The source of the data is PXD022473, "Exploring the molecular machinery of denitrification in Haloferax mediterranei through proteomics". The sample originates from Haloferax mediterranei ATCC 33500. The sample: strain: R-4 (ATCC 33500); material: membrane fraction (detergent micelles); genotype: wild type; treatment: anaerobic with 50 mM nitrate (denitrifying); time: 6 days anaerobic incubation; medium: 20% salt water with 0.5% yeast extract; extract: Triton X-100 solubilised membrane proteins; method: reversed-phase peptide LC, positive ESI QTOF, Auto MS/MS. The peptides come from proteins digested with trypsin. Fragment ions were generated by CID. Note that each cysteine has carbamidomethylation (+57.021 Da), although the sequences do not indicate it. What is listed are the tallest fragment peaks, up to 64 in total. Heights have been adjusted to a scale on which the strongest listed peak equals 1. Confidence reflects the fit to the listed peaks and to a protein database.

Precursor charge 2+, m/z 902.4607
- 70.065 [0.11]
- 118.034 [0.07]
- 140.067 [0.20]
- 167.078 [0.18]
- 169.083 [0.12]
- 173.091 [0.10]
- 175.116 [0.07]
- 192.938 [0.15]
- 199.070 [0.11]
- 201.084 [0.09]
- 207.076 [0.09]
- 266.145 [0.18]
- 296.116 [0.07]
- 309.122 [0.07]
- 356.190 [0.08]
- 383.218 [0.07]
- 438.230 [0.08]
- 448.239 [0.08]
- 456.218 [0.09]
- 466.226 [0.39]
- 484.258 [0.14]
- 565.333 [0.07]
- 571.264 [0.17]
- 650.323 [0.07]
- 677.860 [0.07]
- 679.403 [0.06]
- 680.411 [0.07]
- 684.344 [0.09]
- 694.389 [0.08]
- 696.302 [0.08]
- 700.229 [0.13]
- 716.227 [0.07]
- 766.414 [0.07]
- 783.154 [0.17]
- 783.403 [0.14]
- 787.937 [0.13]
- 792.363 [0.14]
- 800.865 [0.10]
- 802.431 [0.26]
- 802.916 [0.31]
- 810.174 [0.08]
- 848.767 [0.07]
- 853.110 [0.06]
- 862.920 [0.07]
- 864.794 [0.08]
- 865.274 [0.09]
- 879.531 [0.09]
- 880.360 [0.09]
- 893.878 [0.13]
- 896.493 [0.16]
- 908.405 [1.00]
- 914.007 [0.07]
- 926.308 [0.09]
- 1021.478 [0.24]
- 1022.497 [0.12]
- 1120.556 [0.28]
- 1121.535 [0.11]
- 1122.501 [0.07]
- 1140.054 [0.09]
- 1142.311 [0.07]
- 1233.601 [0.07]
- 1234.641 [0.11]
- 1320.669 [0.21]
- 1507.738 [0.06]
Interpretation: AEPSVSIVLPTYNEER - fairly high, 90%
Modified residues: none
Theoretical neutral mass: 1802.9050 Da
Error: +1.0 ppm
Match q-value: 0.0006
Protein: Glycosyl transferase (HFX_1581, I3R4X7)
Species: Haloferax mediterranei
Residues the ladder does not order: A1-E2, P3-V5, P10-E15
Assigned peaks:
- 70.065 [0.11] imm(P)
- 118.034 [0.07] ?
- 140.067 [0.20] ?
- 167.078 [0.18] ?
- 169.083 [0.12] ?
- 173.091 [0.10] a2+
- 175.116 [0.07] y1+
- 192.938 [0.15] ?
- 199.070 [0.11] ?
- 201.084 [0.09] b2+
- 207.076 [0.09] ?
- 266.145 [0.18] ?
- 296.116 [0.07] ?
- 309.122 [0.07] ?
- 356.190 [0.08] ?
- 383.218 [0.07] ?
- 438.230 [0.08] ?
- 448.239 [0.08] ?
- 456.218 [0.09] ?
- 466.226 [0.39] b5-H2O+
- 484.258 [0.14] ?
- 565.333 [0.07] ?
- 571.264 [0.17] b6+
- 650.323 [0.07] ?
- 677.860 [0.07] ?
- 679.403 [0.06] ?
- 680.411 [0.07] ?
- 684.344 [0.09] b7+
- 694.389 [0.08] ?
- 696.302 [0.08] ?
- 700.229 [0.13] ?
- 716.227 [0.07] ?
- 766.414 [0.07] ?
- 783.154 [0.17] ?
- 783.403 [0.14] b8+
- 787.937 [0.13] ?
- 792.363 [0.14] ?
- 800.865 [0.10] ?
- 802.431 [0.26] ?
- 802.916 [0.31] ?
- 810.174 [0.08] ?
- 848.767 [0.07] ?
- 853.110 [0.06] ?
- 862.920 [0.07] ?
- 864.794 [0.08] ?
- 865.274 [0.09] ?
- 879.531 [0.09] ?
- 880.360 [0.09] ?
- 893.878 [0.13] ?
- 896.493 [0.16] b9+
- 908.405 [1.00] y7+
- 914.007 [0.07] ?
- 926.308 [0.09] ?
- 1021.478 [0.24] y8+
- 1022.497 [0.12] ?
- 1120.556 [0.28] y9+
- 1121.535 [0.11] ?
- 1122.501 [0.07] ?
- 1140.054 [0.09] ?
- 1142.311 [0.07] ?
- 1233.601 [0.07] ?
- 1234.641 [0.11] ?
- 1320.669 [0.21] y11+
- 1507.738 [0.06] ?